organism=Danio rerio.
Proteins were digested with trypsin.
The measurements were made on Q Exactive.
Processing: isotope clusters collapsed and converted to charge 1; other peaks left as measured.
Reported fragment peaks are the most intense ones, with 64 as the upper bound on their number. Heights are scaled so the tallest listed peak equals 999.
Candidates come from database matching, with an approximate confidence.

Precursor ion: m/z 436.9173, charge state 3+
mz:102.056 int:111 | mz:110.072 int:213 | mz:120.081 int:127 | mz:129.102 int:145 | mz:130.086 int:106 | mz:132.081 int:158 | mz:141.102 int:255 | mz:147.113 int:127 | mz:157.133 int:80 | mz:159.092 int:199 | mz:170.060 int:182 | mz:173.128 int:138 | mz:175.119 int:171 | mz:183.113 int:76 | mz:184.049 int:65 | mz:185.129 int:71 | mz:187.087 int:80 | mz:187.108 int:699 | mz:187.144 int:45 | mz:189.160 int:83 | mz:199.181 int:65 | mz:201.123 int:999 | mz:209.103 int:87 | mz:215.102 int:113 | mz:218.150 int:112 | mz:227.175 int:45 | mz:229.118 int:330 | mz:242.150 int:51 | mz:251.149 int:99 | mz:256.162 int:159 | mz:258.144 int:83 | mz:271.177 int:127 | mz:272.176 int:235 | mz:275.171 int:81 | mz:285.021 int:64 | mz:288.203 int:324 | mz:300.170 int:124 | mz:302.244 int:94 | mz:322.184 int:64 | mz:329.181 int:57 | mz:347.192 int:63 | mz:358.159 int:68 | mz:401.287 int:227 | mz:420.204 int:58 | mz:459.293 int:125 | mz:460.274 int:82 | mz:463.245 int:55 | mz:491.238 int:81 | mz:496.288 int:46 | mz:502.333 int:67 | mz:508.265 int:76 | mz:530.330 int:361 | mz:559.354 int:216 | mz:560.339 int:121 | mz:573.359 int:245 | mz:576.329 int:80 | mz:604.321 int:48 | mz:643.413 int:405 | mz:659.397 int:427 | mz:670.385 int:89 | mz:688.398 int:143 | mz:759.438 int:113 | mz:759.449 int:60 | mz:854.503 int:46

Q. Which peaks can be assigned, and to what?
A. y1 at 175.119, y2 at 288.203, y3 at 401.287, y4 at 502.333, y5 at 559.354, y6 at 688.398, b2 at 300.170, b4 at 508.265, y2-NH3 at 271.177, y6-H2O at 670.385, y8-H2O at 854.503, y9-H2O++ at 496.288, a2 at 272.176, int IHA at 322.184, imm E at 102.056, imm H at 110.072, imm W at 159.092

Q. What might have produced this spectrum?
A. WIHALEGTILR, 0.99